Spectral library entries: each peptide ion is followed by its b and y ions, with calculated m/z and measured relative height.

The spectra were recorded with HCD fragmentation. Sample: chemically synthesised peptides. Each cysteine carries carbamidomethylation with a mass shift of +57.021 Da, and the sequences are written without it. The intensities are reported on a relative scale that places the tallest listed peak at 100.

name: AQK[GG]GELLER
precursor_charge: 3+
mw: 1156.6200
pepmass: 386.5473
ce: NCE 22
peaks:
  741.389: 12  # b6
  716.394: 14  # y6
  659.372: 6  # y5
  628.305: 26  # b5
  543.799: 3  # y8^2
  530.330: 48  # y4
  499.262: 2  # b4
  479.769: 37  # y7^2
  442.241: 5  # b3
  417.246: 100  # y3
  371.198: 6  # b6^2
  314.656: 10  # b5^2
  304.162: 49  # y2
  265.668: 16  # y4^2
  250.135: 2  # b4^2
  221.624: 5  # b3^2
  209.126: 13  # y3^2
  200.103: 18  # b2
  175.119: 10  # y1

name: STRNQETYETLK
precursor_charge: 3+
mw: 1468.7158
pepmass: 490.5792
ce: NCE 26
peaks:
  883.441: 18  # y7
  817.380: 11  # b7
  754.398: 100  # y6
  716.332: 23  # b6
  691.849: 16  # y11^2
  653.350: 79  # y5
  641.325: 27  # y10^2
  587.290: 32  # b5
  490.287: 75  # y4
  459.231: 16  # b4
  409.194: 15  # b7^2
  377.703: 10  # y6^2
  361.245: 13  # y3
  358.670: 17  # b6^2
  345.188: 7  # b3
  327.179: 6  # y5^2
  294.148: 17  # b5^2
  260.197: 5  # y2
  230.119: 3  # b4^2
  189.087: 7  # b2
  147.113: 14  # y1

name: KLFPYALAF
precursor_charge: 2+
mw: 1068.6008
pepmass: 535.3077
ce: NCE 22
peaks:
  904.529: 85  # b8
  833.492: 88  # b7
  828.429: 4  # y7
  720.408: 40  # b6
  681.361: 19  # y6
  649.371: 4  # b5
  486.307: 1  # b4
  452.768: 19  # b8^2
  421.245: 1  # y4
  417.250: 18  # b7^2
  389.255: 18  # b3
  360.708: 5  # b6^2
  350.207: 4  # y3
  242.186: 2  # b2
  237.123: 46  # y2
  166.086: 100  # y1

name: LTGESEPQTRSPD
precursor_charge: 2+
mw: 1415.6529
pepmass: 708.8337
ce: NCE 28
peaks:
  1303.576: 3  # y12
  1202.528: 25  # y11
  1186.570: 11  # b11
  1145.507: 4  # y10
  1099.538: 5  # b10
  1016.464: 26  # y9
  943.437: 1  # b9
  929.432: 12  # y8
  842.389: 2  # b8
  800.390: 100  # y7
  703.337: 3  # y6
  652.292: 9  # y12^2
  642.315: 2  # b12^2
  617.278: 14  # b6
  601.768: 9  # y11^2
  593.789: 5  # b11^2
  575.278: 9  # y5
  550.273: 1  # b10^2
  508.736: 2  # y9^2
  488.235: 3  # b5
  474.231: 9  # y4
  465.220: 1  # y8^2
  401.203: 14  # b4
  400.698: 10  # y7^2
  318.130: 8  # y3
  272.160: 2  # b3
  231.098: 25  # y2
  215.139: 18  # b2

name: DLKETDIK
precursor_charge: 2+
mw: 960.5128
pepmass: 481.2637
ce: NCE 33
peaks:
  733.409: 49  # y6
  702.330: 37  # b6
  605.314: 42  # y5
  587.304: 37  # b5
  476.271: 17  # y4
  423.750: 18  # y7^2
  367.208: 13  # y6^2
  260.197: 100  # y2
  229.118: 32  # b2
  147.113: 54  # y1

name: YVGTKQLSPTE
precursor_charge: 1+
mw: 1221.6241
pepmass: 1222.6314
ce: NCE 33
peaks:
  1075.578: 3  # b10
  960.500: 12  # y9
  903.478: 3  # y8
  877.478: 61  # b8
  802.430: 16  # y7
  790.446: 59  # b7
  677.362: 100  # b6
  674.336: 5  # y6
  549.303: 21  # b5
  433.193: 17  # y4
  421.208: 31  # b4
  346.161: 36  # y3
  320.160: 21  # b3
  263.139: 47  # b2
  249.108: 5  # y2
  148.060: 2  # y1